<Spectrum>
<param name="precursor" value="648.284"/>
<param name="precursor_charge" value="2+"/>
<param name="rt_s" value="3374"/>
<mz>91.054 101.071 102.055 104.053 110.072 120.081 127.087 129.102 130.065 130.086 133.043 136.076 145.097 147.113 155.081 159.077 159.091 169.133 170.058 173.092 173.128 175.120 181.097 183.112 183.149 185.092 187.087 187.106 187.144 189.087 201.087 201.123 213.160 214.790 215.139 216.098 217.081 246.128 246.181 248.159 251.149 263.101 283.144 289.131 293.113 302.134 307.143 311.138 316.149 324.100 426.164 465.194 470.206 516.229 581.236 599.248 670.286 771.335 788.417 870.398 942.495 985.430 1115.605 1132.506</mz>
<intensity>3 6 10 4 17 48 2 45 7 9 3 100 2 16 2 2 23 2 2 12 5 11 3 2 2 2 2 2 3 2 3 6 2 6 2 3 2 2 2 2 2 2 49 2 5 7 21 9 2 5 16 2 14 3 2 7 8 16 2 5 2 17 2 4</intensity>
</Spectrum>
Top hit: YFDVTAEYC[+57.0215]K, probability 99%
Molecular formula: C59H82N12O19S
Calculated monoisotopic mass: 1294.5540 Da
Order not shown by the fragments: none
What each peak is: 136.076 (Imm-Y) | 283.144 (a2) | 120.081 (Imm-F) | 129.102 (y1-H2O) | 307.143 (y2) | 985.430 (y8) | 426.164 (b3) | 771.335 (y6) | 147.113 (y1) | 470.206 (y3) | 173.092 (int. TA) | 102.055 (Imm-E) | 130.086 (y1-NH3) | 311.138 (b2) | 670.286 (y5) | 302.134 (int. TAE) | 599.248 (y4) | 201.123 (int. VT) | 324.100 (int. YC[+57.0215]) | 173.128 (int. VT-CO) | 870.398 (y7) | 293.113 (int. EY) | 1132.506 (y9) | 201.087 (int. AE) | 133.043 (Imm-C(cam)) | 145.097 (int. TA-CO) | 263.101 (int. FD) | 155.081 (int. TA-H2O) | 289.131 (y2-H2O) | 183.112 (int. VT-H2O) | 465.194 (int. TAEY) | 581.236 (y4-H2O) | 316.149 (int. DVT)

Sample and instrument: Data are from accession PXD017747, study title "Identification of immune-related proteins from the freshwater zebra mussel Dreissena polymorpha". Taxon: Dreissena polymorpha. Proteins were subjected to digestion with trypsin. Instrument: Q Exactive HF.